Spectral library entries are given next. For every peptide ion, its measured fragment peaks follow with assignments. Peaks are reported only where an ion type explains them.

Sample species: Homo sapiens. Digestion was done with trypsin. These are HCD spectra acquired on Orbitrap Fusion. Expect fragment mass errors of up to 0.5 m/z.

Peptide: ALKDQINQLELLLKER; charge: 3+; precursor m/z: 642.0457
175.1, 39 "y1"; 185.2, 15 "b2"; 335.4, 8 "b6 2+"; 386.3, 20 "y6 2+"; 432.4, 16 "y3"; 456.4, 20 "b8 2+"; 545.4, 32 "y4"; 580.8, 100 "y14 3+"
618.5, 36 "y15 3+"; 636.4, 27 "prec-H2O 3+"; 658.4, 41 "y5"; 659.5, 21 "y5 13C"; 771.5, 32 "y6"; 806.6, 89 "y13 2+"; 870.7, 61 "y14 2+"; 900.6, 58 "y7"
901.6, 20 "y7 13C"; 911.5, 23 "b8"; 912.5, 13 "b8 13C"; 1013.7, 19 "y8"; 1014.7, 7 "y8 13C"; 1141.6, 6 "y9"; 1153.6, 15 "b10"; 1255.8, 7 "y10"
Confidence in the match: almost certain, 99%